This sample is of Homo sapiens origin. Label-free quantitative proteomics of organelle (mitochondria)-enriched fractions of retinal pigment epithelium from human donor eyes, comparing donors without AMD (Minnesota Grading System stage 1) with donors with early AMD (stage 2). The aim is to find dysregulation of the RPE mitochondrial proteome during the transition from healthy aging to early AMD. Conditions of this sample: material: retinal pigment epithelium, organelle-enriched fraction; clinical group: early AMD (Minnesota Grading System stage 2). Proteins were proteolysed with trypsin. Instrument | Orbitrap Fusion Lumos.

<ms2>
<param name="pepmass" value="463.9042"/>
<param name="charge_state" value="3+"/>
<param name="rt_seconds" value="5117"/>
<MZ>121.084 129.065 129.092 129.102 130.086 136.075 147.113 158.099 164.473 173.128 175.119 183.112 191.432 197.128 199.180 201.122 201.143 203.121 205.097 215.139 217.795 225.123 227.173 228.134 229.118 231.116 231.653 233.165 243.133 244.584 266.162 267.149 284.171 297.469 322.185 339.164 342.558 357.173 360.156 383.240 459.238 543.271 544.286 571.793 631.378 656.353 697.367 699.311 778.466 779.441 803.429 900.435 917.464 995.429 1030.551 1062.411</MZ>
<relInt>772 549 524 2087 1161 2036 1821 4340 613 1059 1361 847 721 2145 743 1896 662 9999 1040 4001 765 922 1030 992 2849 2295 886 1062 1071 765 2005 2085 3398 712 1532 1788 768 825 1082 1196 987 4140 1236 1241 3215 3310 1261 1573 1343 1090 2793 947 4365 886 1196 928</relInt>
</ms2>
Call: MVEINFLC(cam)VHK (confidence 99%)
PTMs: carbamidomethylation on C8
Molecular formula: C62H100N16O16S2
Calculated mass: 1388.6945 Da
Bond coverage: 9 of 10
Marked peaks:
- 129.102: y1-H2O
- 130.086: y1-NH3
- 147.113: y1
- 201.122: int(VE-CO)
- 203.121: a2
- 215.139: int(EI-CO)
- 225.123: int(EI-H2O)
- 228.134: int(IN)
- 229.118: int(VE)
- 231.116: b2
- 243.133: int(EI)
- 266.162: y2-H2O
- 267.149: y2-NH3
- 284.171: y2
- 360.156: b3
- 383.240: y3
- 459.238: y7++
- 543.271: y4
- 571.793: y9-NH3++
- 656.353: y5
- 803.429: y6
- 900.435: y7-NH3
- 917.464: y7
- 1030.551: y8